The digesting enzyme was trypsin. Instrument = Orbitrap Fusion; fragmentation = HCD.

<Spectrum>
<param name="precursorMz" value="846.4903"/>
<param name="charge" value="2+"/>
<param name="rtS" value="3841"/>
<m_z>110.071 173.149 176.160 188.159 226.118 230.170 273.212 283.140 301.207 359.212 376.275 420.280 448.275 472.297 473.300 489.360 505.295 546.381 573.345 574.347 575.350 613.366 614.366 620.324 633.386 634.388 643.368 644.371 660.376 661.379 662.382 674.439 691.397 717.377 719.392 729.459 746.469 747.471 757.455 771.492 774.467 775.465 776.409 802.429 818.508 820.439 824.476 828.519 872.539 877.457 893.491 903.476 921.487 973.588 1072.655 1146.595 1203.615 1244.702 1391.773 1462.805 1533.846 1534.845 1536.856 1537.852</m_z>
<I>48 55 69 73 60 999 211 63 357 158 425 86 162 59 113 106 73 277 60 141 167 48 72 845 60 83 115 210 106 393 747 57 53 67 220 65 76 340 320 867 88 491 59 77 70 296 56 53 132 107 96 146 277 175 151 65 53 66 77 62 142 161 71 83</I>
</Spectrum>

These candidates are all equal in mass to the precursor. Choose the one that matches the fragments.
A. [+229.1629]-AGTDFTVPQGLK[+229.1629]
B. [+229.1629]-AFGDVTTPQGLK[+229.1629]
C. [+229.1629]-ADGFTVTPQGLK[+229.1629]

B, i.e. [+229.1629]-AFGDVTTPQGLK[+229.1629]. How many b and y ions does each candidate match? 10 for A, 19 for B and 14 for C.

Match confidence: confident
What each peak is: [(226.118, "int PQ"), (230.170, "tag ion"), (273.212, "a(1)"), (283.140, "int PQG"), (301.207, "b(1)"), (376.275, "y(1)"), (420.280, "a(2)"), (448.275, "b(2)"), (489.360, "y(2)"), (505.295, "b(3)"), (546.381, "y(3)"), (620.324, "b(4)"), (674.439, "y(4)"), (691.397, "a(5)"), (719.392, "b(5)"), (771.492, "y(5)"), (802.429, "b(6)-H2O"), (820.439, "b(6)"), (872.539, "y(6)"), (893.491, "a(7)"), (903.476, "b(7)-H2O"), (921.487, "b(7)"), (973.588, "y(7)"), (1072.655, "y(8)"), (1146.595, "b(9)"), (1203.615, "b(10)"), (1244.702, "y(10)"), (1391.773, "y(11)")]